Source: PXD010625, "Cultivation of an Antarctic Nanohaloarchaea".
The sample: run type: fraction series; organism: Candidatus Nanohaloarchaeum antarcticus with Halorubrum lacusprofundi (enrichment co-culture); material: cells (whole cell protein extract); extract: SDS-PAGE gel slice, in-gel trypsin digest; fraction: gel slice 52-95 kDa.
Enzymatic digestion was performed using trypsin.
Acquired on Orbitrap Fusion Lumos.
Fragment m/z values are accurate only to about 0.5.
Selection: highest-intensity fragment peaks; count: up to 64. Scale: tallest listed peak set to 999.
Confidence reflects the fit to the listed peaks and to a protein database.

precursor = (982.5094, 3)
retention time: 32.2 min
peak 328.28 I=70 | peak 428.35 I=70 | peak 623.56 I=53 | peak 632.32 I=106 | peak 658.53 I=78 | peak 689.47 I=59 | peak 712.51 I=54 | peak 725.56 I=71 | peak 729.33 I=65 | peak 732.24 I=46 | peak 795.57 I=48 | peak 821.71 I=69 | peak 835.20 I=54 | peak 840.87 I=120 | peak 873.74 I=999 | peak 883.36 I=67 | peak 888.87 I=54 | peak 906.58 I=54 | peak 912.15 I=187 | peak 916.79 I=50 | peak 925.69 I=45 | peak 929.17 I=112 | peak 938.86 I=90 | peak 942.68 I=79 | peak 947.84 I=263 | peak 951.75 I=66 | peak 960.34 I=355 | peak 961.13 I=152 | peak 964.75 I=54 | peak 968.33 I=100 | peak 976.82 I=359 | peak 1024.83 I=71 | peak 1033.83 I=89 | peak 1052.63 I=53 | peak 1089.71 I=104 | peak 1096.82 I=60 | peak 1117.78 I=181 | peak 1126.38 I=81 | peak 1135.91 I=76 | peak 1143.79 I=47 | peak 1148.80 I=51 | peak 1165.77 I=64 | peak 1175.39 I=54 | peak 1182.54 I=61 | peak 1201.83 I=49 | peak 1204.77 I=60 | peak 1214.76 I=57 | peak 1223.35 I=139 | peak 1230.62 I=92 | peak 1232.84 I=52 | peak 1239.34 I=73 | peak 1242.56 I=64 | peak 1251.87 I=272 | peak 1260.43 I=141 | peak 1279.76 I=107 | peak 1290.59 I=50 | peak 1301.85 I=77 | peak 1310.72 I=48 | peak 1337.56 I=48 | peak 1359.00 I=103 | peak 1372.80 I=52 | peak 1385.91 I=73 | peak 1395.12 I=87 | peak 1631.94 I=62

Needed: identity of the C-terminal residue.
Arginine (R).

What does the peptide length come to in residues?
A total of 27 residues.

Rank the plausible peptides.
VLDVGPLGEGDERFSERFTEKPVVGGR
Confidence in the match: 0.99

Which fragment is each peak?
328.28 = b3, 623.56 = y11^2, 632.32 = y16^3, 712.51 = y7, 840.87 = y23^3, 873.74 = y24^3, 912.15 = y25^3, 929.17 = b17^2, 938.86 = y16-18^2 or y16-17^2, 942.68 = y9, 947.84 = y16^2, 976.82 = precursor-18^3, 1033.83 = y18^2, 1052.63 = b11, 1089.71 = y10, 1117.78 = b20^2 or y20-18^2, 1126.38 = y20^2, 1260.43 = y23^2, 1279.76 = b23^2, 1337.56 = b13

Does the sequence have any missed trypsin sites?
2 (after R13 and R17).

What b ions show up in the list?
b3, b11, b13, b17 and b23.

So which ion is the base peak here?
Ion y24^3 is the peak at m/z 873.74: the last 24 residues (VGPLGEGDERFSERFTEKPVVGGR), charge 3+.